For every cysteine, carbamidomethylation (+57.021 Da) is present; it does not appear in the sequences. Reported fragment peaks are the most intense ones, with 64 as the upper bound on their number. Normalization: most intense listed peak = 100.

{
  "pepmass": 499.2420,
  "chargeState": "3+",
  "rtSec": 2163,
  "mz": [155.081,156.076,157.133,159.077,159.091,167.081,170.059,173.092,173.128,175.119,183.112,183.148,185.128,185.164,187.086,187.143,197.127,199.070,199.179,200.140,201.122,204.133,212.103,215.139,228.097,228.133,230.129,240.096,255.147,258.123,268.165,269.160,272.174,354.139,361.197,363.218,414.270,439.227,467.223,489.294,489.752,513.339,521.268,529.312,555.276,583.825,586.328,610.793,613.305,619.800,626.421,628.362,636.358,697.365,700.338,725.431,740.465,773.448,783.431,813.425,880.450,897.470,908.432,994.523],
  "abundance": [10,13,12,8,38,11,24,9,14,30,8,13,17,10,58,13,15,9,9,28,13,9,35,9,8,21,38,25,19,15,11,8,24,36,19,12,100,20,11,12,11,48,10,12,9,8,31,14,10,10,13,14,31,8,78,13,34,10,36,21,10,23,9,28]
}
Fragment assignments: 175.119 (y(1) +R), 361.197 (y(2) +W), 489.294 (y(3) +K), 636.358 (y(4) +F), 783.431 (y(5) +F), 897.470 (y(6) +N), 994.523 (y(7) +P), 555.276 (y(8)^2 +D), 619.800 (y(9)^2 +E), 258.123 (b(2) +AW), 880.450 (y(6)-17), 610.793 (y(9)-18^2), 230.129 (a(2)), 159.091 (imm. W)
Peptide: AWEDPNFFKWR
Confidence: high
Close rivals: none found
Molecular formula: C73H94N18O17; Theoretical neutral mass: 1494.7044 Da; Precursor error: -0.2 ppm; Measured neutral mass: 1494.704 Da

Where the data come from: The origin of the sample is Nicotiana benthamiana. The digest was prepared with trypsin. The mass spectrometer used was Q Exactive, with HCD as the fragmentation method.